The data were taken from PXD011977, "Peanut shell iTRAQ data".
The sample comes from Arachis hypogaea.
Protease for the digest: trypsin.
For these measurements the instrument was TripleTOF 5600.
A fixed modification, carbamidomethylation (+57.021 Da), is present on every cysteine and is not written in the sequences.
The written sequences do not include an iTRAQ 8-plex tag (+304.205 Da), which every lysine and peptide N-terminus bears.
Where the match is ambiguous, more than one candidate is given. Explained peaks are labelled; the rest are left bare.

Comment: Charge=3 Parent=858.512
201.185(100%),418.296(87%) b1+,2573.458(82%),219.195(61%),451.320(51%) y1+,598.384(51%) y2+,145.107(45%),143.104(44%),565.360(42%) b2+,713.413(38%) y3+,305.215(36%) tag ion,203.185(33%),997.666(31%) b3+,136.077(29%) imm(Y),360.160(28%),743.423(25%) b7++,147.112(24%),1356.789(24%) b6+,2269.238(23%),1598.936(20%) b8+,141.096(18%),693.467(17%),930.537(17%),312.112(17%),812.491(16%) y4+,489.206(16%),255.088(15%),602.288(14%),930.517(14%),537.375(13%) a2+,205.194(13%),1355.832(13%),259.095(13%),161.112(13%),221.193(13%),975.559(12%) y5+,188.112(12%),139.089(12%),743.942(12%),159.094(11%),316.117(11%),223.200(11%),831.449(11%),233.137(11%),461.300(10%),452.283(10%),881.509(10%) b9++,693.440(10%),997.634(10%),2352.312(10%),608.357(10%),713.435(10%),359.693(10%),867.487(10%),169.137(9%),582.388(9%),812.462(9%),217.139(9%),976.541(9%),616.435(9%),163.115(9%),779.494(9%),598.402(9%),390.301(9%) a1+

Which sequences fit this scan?
LFKPFDELYVDFK
Confidence: very high